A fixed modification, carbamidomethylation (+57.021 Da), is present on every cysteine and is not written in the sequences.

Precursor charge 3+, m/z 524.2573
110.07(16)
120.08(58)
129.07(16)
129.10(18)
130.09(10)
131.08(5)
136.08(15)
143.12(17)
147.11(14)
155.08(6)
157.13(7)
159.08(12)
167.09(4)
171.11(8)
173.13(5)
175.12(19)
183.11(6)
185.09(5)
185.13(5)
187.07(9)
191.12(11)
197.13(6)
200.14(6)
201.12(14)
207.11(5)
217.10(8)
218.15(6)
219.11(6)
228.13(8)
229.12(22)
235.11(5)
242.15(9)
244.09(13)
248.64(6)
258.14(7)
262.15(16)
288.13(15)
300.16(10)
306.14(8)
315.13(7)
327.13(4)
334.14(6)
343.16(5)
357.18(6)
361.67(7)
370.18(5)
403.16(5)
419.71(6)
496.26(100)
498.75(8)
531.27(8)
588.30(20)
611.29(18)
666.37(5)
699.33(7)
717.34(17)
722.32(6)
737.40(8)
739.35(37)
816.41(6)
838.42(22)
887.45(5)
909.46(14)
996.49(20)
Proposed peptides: {"GALDAFSAVQDPHSR": "very high, 99%"}
Mods: none
Chemical formula: C67H103N21O23
Precursor mass error: -2.2 ppm
Bond coverage: 11 of 14
From protein: Neutrophil cytosol factor 2 (NCF2, P19878)
Organism: Homo sapiens
Residues whose order the peaks leave open: G1-A2, A5-F6, P12-H13
What each peak is: 496.26 [y(4)] | 120.08 [imm F] | 739.35 [y(6)] | 838.42 [y(7)] | 229.12 [internal LD] | 996.49 [y(9)] | 175.12 [y(1)] | 611.29 [y(5)] | 143.12 [internal AV-CO] | 262.15 [y(2)] | 129.07 [b(2)] | 110.07 [imm H] | 288.13 [internal AFS-H2O] | 909.46 [y(8)] | 201.12 [internal LD-CO] | 244.09 [internal QD] | 159.08 [internal SA] | 191.12 [internal AF-CO] | 300.16 [internal ALD] | 242.15 [b(3)] | 187.07 [internal DA] | 217.10 [internal FS-H2O] | 498.75 [y(9) 2+] | 306.14 [internal AFS] | 228.13 [internal VQ] | 171.11 [internal AV] | 258.14 [internal SAV] | 157.13 [internal AL-CO] | 361.67 [y(6)-NH3 2+] | 419.71 [y(7) 2+] | 219.11 [internal AF] | 248.64 [y(4) 2+] | 334.14 [internal DAF] | 357.18 [b(4)] | 722.32 [y(6)-NH3] | 200.14 [internal VQ-CO] | 185.13 [internal AL] | 235.11 [internal FS] | 370.18 [y(6) 2+] | 343.16 [internal VQD] | 131.08 [internal SA-CO]

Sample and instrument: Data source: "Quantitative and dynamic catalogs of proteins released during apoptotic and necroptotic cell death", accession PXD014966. Source species: Homo sapiens. The study maps proteins released by human myeloid cells undergoing TNF-induced apoptosis or necroptosis using label-free proteomics in time-course experiments. These runs are total proteomes of cells treated with vehicle, a caspase inhibitor, or TNF plus a SMAC mimetic for 1 to 7 hours. Experimental condition: time: 7 h; method: label-free. The digest was prepared with trypsin. Fragmentation by HCD.